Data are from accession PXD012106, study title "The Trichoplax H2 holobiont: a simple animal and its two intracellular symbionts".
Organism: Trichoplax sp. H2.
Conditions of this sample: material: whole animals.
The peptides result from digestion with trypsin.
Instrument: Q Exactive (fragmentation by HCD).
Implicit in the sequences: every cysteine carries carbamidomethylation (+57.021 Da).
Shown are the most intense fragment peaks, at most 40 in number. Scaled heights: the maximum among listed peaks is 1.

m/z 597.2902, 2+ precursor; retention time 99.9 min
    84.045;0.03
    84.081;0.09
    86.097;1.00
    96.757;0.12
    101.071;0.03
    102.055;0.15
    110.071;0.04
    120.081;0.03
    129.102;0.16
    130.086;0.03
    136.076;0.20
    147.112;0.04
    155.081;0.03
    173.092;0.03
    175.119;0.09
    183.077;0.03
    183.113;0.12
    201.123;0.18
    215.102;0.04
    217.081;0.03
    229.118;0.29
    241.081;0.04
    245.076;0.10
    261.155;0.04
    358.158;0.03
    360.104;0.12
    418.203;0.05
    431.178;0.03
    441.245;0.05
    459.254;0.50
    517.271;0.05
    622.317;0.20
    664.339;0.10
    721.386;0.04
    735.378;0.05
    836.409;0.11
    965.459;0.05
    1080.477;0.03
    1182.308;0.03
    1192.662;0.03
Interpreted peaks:
- 147.11: y1
- 261.16: y3
- 459.25: y5
- 622.32: y6
- 721.39: y7
- 836.41: y8
- 965.46: y9
- 1080.48: y10
- 229.12: b2
- 358.16: b3
- 129.10: y1-18
- 130.09: y1-17
- 441.25: y5-18
- 201.12: a2
- 215.10: int(DV)
- 217.08: int(DE-28)
- 245.08: int(DE)
- 360.10: int(DED)
- 84.05: imm. E-18
- 84.08: imm. K-17
- 86.10: imm. L/I
- 102.06: imm. E
- 136.08: imm. Y
Ranked matches:
1. IDEDVYPTGGK [99%]
Chemical formula: C52H80N12O20 | Calculated monoisotopic mass: 1192.5612 Da | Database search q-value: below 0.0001 | Precursor neutral mass: 1192.566 Da | Stretches of unproven order: P7-T8
Further peaks fit a co-eluting peptide: EAEEAFVNER (2+, m/z 597.27): y1 175.12, y3 418.20, y4 517.27, y5 664.34, y6 735.38